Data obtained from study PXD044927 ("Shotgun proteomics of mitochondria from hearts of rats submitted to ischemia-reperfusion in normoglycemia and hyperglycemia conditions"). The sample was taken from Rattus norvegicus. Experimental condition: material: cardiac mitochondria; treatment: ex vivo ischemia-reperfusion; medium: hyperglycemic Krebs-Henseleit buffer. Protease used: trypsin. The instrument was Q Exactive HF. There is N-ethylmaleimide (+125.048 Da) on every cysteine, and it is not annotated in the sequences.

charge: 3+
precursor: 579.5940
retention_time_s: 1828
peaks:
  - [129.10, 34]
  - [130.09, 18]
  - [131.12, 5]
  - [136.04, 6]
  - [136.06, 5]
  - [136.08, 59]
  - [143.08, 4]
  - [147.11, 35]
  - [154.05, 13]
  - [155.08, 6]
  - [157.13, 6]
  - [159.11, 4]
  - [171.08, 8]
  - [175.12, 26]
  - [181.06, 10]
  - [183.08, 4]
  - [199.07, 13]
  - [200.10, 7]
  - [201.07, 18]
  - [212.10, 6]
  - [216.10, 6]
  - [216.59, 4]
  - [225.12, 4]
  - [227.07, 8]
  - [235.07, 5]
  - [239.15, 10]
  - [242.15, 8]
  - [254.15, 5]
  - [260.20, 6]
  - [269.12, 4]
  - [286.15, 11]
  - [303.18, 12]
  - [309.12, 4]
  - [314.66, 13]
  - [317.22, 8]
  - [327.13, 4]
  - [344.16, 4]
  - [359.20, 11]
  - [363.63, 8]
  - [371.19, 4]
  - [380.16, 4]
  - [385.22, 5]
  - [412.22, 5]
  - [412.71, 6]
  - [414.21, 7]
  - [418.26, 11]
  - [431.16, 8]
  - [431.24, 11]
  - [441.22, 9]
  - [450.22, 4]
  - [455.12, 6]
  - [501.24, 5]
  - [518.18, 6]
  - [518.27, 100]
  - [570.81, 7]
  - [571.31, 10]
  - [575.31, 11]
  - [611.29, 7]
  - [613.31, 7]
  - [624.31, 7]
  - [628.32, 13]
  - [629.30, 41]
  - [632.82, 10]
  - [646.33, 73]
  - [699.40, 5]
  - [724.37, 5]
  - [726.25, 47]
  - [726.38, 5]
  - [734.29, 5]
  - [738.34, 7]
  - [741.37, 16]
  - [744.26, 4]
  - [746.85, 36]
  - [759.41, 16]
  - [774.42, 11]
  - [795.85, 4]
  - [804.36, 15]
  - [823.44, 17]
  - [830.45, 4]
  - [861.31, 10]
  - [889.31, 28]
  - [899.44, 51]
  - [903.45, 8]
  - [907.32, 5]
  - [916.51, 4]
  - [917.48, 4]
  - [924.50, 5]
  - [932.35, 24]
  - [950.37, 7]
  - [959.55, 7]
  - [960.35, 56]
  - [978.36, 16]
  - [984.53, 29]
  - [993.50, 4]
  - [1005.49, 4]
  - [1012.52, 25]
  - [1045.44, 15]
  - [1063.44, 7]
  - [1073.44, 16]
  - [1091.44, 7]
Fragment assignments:
* 518.27 = y4
* 646.33 = y5
* 136.08 = imm. Y
* 960.35 = b7-H2O
* 726.25 = b5-H2O
* 629.30 = y5-NH3
* 746.85 = y11^2
* 889.31 = b6-H2O
* 175.12 = y1
* 1073.44 = b8-H2O
* 759.41 = y6
* 978.36 = b7
* 804.36 = y12^2
* 314.66 = y5-H2O^2
* 628.32 = y5-H2O
* 303.18 = y2
* 431.24 = y3
* 575.31 = y9^2
* 286.15 = y2-NH3
* 632.82 = y10^2
* 227.07 = b2-H2O
* 242.15 = LQ internal
* 363.63 = b5-H2O^2
* 624.31 = y10-NH3^2
* 1091.44 = b8
* 414.21 = y3-NH3
* 1063.44 = a8
* 950.37 = a7
* 216.10 = QS internal
* 455.12 = b3-H2O
* 501.24 = y4-NH3
* 907.32 = b6
* 744.26 = b5
* 795.85 = y12-NH3^2
* 993.50 = y8
* 830.45 = y7
* 344.16 = QSQ internal
Putative IDs:
  EDCDRYALQSQQR (0.99)
Elemental formula: C70H109N23O27S
Calculated mass: 1735.7584 Da
Mass error: +1.0 ppm
Explained intensity: 54%
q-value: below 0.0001